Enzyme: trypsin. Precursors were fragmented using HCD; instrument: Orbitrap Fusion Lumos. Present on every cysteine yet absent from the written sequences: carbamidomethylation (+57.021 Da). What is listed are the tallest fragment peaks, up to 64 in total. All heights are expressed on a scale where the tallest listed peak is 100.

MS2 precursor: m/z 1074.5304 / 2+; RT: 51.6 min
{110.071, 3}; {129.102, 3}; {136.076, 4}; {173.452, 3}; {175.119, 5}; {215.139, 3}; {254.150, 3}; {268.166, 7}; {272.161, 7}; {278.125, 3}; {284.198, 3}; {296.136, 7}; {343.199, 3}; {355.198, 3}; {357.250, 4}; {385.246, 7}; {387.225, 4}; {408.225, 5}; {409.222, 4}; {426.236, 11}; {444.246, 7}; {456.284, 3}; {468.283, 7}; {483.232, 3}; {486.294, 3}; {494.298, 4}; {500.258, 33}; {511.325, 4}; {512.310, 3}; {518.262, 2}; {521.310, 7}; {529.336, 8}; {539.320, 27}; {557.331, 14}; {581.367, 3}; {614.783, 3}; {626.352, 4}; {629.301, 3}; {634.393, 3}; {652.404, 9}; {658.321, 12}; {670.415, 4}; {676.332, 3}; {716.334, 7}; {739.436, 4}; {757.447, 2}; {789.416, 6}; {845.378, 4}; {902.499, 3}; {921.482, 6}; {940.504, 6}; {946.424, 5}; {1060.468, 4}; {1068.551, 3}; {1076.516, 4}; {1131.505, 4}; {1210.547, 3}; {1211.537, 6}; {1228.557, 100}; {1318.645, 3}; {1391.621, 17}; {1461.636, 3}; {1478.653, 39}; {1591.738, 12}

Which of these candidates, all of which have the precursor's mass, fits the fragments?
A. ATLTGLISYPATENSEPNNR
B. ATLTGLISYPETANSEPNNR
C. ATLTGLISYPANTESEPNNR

(C)
Matched b and y ions per candidate: 16 for A, 15 for B and 18 for C.

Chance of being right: 99%
Ion assignments: 136.076 Imm-Y, 175.119 y1, 215.139 internal TL, 254.150 internal LTG-H2O, 268.166 b3-H2O, 272.161 internal LTG, 284.198 internal GLI, 385.246 internal LTGL, 387.225 b4, 426.236 b5-H2O, 444.246 b5, 483.232 y4-NH3, 500.258 y4, 529.336 a6, 539.320 b6-H2O, 557.331 b6, 614.783 y11²⁺, 629.301 y5, 652.404 b7-H2O, 670.415 b7, 716.334 y6, 739.436 b8-H2O, 757.447 b8, 845.378 y7, 902.499 b9-H2O, 946.424 y8, 1060.468 y9, 1131.505 y10, 1210.547 y11-H2O, 1211.537 y11-NH3, 1228.557 y11, 1391.621 y12, 1461.636 y13-NH3, 1478.653 y13, 1591.738 y14